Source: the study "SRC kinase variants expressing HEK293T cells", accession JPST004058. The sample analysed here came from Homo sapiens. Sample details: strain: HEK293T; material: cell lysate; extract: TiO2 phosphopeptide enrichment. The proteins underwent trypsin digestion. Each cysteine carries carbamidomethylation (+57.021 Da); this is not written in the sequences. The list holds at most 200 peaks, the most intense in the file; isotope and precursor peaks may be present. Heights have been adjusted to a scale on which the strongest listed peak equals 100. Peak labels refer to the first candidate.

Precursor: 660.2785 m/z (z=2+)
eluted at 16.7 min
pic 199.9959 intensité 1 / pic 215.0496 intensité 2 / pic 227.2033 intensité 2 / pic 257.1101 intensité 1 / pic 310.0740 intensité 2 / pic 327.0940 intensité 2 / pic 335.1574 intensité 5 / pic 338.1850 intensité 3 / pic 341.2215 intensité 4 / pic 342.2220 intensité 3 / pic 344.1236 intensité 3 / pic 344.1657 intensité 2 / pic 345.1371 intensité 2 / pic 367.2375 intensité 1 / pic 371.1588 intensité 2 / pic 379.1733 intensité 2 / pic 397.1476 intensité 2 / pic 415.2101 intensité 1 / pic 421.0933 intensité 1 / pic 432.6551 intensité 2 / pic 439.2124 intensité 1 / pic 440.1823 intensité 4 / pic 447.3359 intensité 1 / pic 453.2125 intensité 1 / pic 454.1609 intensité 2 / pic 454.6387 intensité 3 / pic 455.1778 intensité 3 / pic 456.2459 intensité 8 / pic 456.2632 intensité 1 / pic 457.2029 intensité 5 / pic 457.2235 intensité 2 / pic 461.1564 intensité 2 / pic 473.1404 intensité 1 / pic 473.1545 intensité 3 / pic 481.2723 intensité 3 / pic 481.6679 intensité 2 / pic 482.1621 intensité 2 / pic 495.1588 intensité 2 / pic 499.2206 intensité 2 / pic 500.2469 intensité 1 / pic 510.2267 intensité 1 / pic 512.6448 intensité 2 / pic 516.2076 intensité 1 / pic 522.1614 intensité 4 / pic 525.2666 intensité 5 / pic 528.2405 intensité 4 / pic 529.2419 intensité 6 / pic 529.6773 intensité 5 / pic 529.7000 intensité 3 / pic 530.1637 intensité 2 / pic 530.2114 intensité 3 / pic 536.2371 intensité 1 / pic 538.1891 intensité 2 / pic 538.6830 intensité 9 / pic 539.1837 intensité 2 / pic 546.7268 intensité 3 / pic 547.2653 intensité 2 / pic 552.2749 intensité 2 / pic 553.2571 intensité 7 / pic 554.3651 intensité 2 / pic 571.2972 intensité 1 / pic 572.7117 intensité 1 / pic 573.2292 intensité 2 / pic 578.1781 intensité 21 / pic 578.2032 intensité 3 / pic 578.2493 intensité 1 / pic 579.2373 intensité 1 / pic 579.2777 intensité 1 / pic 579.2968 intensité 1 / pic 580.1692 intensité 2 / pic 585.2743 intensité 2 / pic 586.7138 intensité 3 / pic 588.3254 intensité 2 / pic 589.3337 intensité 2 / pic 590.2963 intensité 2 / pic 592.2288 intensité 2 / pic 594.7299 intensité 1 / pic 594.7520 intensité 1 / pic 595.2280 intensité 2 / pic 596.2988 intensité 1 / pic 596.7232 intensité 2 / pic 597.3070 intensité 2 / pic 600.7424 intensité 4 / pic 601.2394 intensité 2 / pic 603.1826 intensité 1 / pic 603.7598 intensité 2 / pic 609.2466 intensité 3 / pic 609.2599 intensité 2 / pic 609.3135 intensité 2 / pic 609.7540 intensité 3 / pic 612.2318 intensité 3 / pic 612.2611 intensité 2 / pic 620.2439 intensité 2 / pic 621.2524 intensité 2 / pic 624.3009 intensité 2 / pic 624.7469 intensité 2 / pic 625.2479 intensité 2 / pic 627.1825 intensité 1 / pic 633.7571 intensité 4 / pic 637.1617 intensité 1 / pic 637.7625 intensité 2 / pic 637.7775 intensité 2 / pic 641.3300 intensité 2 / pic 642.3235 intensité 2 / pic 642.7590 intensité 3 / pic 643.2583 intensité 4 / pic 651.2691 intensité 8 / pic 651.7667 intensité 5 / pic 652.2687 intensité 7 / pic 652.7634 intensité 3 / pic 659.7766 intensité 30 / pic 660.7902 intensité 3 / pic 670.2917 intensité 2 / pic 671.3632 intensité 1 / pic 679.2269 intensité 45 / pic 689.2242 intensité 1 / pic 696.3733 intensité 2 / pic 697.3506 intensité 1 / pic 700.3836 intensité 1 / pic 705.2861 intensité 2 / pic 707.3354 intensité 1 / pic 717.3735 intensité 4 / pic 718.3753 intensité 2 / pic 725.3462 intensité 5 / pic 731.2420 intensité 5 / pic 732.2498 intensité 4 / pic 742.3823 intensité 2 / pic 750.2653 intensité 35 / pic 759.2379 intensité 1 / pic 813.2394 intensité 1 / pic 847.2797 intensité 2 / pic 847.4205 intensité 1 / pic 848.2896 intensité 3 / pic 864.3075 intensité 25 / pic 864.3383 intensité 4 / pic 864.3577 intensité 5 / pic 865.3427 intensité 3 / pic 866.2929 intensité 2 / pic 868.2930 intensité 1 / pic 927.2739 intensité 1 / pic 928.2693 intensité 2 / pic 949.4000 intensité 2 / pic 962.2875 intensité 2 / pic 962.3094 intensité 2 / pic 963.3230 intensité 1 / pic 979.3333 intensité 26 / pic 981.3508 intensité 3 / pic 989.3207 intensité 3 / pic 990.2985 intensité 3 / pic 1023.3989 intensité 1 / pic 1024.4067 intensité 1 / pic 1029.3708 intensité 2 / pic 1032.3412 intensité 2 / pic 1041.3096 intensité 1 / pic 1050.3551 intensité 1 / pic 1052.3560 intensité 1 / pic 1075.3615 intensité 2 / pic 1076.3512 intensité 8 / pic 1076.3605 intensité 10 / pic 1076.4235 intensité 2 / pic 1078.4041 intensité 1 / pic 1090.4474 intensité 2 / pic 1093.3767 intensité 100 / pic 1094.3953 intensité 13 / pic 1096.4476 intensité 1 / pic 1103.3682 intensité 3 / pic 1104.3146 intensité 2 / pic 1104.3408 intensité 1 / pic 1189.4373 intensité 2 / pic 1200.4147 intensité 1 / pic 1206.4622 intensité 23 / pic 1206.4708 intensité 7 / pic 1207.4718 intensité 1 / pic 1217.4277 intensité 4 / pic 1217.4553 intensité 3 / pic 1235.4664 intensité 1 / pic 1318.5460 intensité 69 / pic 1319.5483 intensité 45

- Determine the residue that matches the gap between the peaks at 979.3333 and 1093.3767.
  The separation is 114.0434, consistent with asparagine (N) at residue mass 114.0429.

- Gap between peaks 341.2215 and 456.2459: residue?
  The peaks are 115.0244 apart, matching aspartate (D) with residue mass 115.0269.

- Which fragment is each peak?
  578.1781 = y3; 679.2269 = y4; 750.2653 = y5; 864.3075 = y6; 432.6551 = y6 2+; 979.3333 = y7; 1093.3767 = y8; 1206.4622 = y9; 341.2215 = b3; 456.2459 = b4; 641.3300 = b6; 847.2797 = y6-NH3; 962.3094 = y7-NH3; 1075.3615 = y8-H2O; 1076.3512 = y8-NH3; 538.1891 = y8-H2O 2+; 538.6830 = y8-NH3 2+; 1189.4373 = y9-NH3; 594.7299 = y9-H2O 2+; 552.2749 = b5-H2O; 553.2571 = b5-NH3; 624.3009 = b6-NH3; 725.3462 = b7-NH3; 651.2691 = p-H2O 2+; 1319.5483 = p; 457.2029 = internal-INDN; 530.1637 = internal-NATY[+79.9663]; 539.1837 = y8-NH3 2+ isotope; 651.7667 = p-H2O 2+ isotope; 652.2687 = p-H2O 2+ 2nd isotope; 1207.4718 = y9 isotope

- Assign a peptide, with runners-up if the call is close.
  1. IINDNATY[+79.9663]CR, very high

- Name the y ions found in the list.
  y3, y4, y5, y6, y7, y8 and y9.

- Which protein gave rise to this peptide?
  Nucleolar protein 56 (NOP56, O00567), residues 203 to 212.